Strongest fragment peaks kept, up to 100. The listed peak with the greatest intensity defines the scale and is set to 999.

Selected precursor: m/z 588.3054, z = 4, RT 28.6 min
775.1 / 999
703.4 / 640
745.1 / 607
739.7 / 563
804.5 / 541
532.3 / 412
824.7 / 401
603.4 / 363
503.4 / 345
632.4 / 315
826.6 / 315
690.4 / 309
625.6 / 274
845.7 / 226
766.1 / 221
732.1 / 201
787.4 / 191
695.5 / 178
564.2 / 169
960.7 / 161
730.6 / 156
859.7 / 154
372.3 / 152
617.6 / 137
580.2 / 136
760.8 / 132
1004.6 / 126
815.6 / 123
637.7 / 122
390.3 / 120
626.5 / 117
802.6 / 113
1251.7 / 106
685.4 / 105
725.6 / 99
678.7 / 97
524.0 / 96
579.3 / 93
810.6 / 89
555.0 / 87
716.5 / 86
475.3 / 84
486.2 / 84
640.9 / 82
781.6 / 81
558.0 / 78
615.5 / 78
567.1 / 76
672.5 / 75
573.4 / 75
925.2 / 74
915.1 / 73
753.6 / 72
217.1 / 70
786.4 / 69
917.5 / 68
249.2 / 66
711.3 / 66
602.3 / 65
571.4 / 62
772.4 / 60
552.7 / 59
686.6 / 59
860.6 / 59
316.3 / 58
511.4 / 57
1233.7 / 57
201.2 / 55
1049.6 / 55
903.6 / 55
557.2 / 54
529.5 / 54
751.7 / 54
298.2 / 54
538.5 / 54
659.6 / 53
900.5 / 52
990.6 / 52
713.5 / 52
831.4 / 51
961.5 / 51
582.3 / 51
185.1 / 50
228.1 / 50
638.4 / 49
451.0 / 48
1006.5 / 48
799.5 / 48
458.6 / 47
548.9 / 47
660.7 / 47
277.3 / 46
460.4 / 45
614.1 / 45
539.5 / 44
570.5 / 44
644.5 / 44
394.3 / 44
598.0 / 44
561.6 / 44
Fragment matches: 390.3 is y3 +NTR, 503.4 is y4 +L, 632.4 is y5 +E, 703.4 is y6 +A, 802.6 is y7 +V, 799.5 is b6, 1049.6 is b8 +LH, 1251.7 is b10 +TT, 739.7 is b12++ +PE, 775.1 is b13++ +A, 824.7 is b14++ +V, 372.3 is y3-H2O, 685.4 is y6-H2O, 845.7 is y15-H2O++, 781.6 is b6-H2O, 617.6 is b10-H2O++, 730.6 is b12-H2O++, 766.1 is b13-H2O++, 815.6 is b14-H2O++, 486.2 is y4-NH3 or a4, 686.6 is y6-H2O M+1
Candidate: [+57.0215]-EVVEERLHTTPEAVAELNTR 0.30; alternatively EVVE[+57.0215]ERLHTTPEAVAELNTR 0.10; alternatively EVVEE[+57.0215]RLHTTPEAVAELNTR 0.10; alternatively E[+57.0215]VVEERLHTTPEAVAELNTR 0.10

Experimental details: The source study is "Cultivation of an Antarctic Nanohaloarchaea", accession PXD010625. Conditions of this sample: run type: fraction series; organism: Candidatus Nanohaloarchaeum antarcticus with Halorubrum lacusprofundi (enrichment co-culture); material: cells (whole cell protein extract); extract: SDS-PAGE gel slice, in-gel trypsin digest; fraction: gel slice below 52 kDa. Peptides were generated by digestion with trypsin. The instrument used was Orbitrap Fusion Lumos. Fragments were measured at unit resolution, so match them within 0.5 m/z.